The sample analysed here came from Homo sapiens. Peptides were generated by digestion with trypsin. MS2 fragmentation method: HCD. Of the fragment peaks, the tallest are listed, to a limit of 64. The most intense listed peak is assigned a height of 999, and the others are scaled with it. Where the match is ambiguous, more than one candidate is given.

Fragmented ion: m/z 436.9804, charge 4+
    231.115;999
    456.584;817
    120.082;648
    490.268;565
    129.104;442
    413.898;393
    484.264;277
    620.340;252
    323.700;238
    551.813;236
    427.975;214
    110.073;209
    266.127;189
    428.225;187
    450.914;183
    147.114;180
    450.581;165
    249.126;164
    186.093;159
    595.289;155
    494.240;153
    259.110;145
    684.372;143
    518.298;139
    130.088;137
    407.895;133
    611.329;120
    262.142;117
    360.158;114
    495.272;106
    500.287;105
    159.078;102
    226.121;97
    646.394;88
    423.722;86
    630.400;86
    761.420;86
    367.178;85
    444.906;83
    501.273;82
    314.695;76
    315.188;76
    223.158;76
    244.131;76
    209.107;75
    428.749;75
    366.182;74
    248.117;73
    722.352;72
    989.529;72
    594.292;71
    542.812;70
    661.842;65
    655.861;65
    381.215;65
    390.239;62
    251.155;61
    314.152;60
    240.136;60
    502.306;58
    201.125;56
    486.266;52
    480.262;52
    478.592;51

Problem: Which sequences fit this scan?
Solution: EFTGAHIDIDKQKDK, 99%

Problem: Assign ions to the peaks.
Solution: immonium H (110.073); immonium F (120.082); y1-H2O (129.104); y1-NH3 (130.088); y1 (147.114); int(TG) (159.078); int(AH) (209.107); y2-H2O (244.131); a2 (249.126); b2-H2O (259.110); y2 (262.142); int(GAH) (266.127); y5-H2O²⁺ (314.695); y5-NH3²⁺ (315.188); y5²⁺ (323.700); b3-H2O (360.158); int(HID) (366.182); int(TGAH) (367.178); y6²⁺ (381.215); y3 (390.239); y10³⁺ (413.898); y7-H2O²⁺ (428.749); y12³⁺ (456.584); y8-H2O²⁺ (486.266); y13³⁺ (490.268); y8²⁺ (495.272); y4-H2O (500.287); y4-NH3 (501.273); y4 (518.298); y9-H2O²⁺ (542.812); y9²⁺ (551.813); y10²⁺ (620.340); y5 (646.394); y11²⁺ (655.861); y12²⁺ (684.372); y6 (761.420); y8 (989.529)

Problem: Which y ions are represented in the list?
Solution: y1, y2, y3, y4, y5, y6, y8, y9, y10, y11, y12 and y13.

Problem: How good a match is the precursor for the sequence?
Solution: The expected m/z is 436.9771, making the error +7.6 ppm.

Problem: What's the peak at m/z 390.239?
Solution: The peak at m/z 390.239 comes from y3, that is, the last 3 residues (KDK), charge 1+.

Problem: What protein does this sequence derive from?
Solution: Ankyrin repeat domain-containing protein 17 (ANKRD17, O75179), residues 1753 to 1767.